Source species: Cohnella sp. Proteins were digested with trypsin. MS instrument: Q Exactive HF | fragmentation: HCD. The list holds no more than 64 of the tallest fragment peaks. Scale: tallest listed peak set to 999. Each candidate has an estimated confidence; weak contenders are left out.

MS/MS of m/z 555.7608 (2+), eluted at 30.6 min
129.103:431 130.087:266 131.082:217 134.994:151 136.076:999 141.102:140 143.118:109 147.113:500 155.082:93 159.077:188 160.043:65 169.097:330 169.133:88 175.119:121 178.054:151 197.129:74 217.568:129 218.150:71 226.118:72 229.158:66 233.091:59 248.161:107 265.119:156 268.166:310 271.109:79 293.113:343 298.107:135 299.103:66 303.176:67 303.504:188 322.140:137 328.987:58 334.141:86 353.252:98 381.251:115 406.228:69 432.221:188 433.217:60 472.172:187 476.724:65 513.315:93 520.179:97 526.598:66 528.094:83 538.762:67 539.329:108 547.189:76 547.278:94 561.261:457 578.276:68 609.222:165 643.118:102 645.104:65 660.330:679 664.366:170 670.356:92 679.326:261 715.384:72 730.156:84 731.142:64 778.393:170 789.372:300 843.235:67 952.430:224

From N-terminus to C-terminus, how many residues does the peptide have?
It contains 10 residues.

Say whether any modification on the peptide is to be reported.
No.

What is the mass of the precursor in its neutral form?
Using (m/z − 1.00728) × 2, the mass is 1109.507 Da.

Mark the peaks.
175.119 y1 +R; 303.176 y3 +AG; 432.221 y4 +E; 561.261 y5 +E; 660.330 y6 +V; 789.372 y7 +E; 952.430 y8 +Y; 476.724 y8²⁺; 159.077 b2 +SA; 322.140 b3 +Y; 131.082 a2; 136.076 immonium Y

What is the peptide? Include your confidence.
SAYEVEEAGR
How sure: 99%

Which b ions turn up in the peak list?
b2 and b3.